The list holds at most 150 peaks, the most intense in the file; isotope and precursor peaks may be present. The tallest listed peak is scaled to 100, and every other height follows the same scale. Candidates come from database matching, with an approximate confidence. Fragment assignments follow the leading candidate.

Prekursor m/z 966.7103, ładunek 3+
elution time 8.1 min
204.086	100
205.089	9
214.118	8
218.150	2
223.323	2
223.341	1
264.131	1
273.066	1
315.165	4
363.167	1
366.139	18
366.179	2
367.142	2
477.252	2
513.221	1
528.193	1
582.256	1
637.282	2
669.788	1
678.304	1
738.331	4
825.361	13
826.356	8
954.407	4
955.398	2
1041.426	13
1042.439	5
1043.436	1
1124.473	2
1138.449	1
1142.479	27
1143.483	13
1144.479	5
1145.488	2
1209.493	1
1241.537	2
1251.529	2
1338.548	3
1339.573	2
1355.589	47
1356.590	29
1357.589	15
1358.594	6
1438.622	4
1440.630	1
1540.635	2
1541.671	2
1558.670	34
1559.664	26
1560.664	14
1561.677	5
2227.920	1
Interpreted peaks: 218.150 [y(2) +AK] | 477.252 [y(4) +C(+57.02)V] | 637.282 [y(5) +C(+57.02)] | 738.331 [y(6) +T] | 825.361 [y(7) +S] | 954.407 [y(8) +E] | 1041.426 [y(9) +S] | 1142.479 [y(10) +T] | 1241.537 [y(11) +V] | 214.118 [b(2) +NV] | 315.165 [b(3) +T] | 1138.449 [b(10)] | 1209.493 [b(11) +A] | 1124.473 [y(10)-18] | 513.221 [b(5)-18] | 204.086 [oxonium HexNAc] | 366.139 [oxonium HexHexNAc] | 528.193 [oxonium Hex2HexNAc] | 678.304 [Y0^2] | 1355.589 [Y0] | 1558.670 [Y1] | 205.089 [oxonium HexNAc 13C] | 367.142 [oxonium HexHexNAc 13C] | 1042.439 [y(9) 13C] | 1043.436 [y(9) 13C2] | 1143.483 [y(10) 13C] | 1144.479 [y(10) 13C2] | 1145.488 [y(10) 13C3] | 1356.590 [Y0 13C] | 1357.589 [Y0 13C2] | 1358.594 [Y0 13C3] | 1559.664 [Y1 13C] | 1560.664 [Y1 13C2] | 1561.677 [Y1 13C3]
Rank 1: N(+1540.53)VTSESTC(+57.02)C(+57.02)VAK picked at isotope +2
ID confidence: 90%
Modified residues: an N-glycan of composition HexNAc2Hex7 on N1, carbamidomethylation on C8 and carbamidomethylation on C9 | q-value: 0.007 | Organism: Homo sapiens | Precursor neutral mass: 2897.109 Da (M+2 peak) | Order not shown by the fragments: C9-V10

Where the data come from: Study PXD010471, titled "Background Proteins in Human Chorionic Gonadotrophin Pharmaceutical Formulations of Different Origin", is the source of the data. Organism(s): Homo sapiens. The study surveys proteins other than human chorionic gonadotrophin in commercial hCG pharmaceutical formulations. Several batches of urine-derived products and one recombinant product were digested and analysed by shotgun proteomics to identify contaminating urinary proteins. Peptides were generated by digestion with trypsin. MS2 spectra: HCD, acquired on Q Exactive.